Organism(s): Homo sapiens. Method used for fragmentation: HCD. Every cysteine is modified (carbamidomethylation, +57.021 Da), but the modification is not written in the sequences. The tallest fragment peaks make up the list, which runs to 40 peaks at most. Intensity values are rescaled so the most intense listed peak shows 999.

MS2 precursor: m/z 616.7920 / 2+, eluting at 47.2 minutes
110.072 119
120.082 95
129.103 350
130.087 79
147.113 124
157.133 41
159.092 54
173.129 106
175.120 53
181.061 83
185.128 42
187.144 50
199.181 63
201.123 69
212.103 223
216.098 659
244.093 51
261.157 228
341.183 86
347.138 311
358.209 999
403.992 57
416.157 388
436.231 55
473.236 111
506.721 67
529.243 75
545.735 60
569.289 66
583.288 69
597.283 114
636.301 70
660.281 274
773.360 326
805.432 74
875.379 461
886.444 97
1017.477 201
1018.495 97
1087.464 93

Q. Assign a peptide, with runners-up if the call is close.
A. SQMLHYDPNK (high, 99%)

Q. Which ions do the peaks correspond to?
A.
- 358.209: y(3)
- 216.098: b(2)
- 875.379: b(7)
- 416.157: internal HYD
- 129.103: y(1)-H2O
- 773.360: y(6)
- 347.138: b(3)
- 261.157: y(2)
- 212.103: internal PN
- 1017.477: y(8)
- 147.113: y(1)
- 110.072: imm(H)
- 597.283: b(5)
- 473.236: y(4)
- 886.444: y(7)
- 341.183: y(3)-NH3
- 130.087: y(1)-NH3
- 529.243: internal LHYD
- 636.301: y(5)
- 569.289: a(5)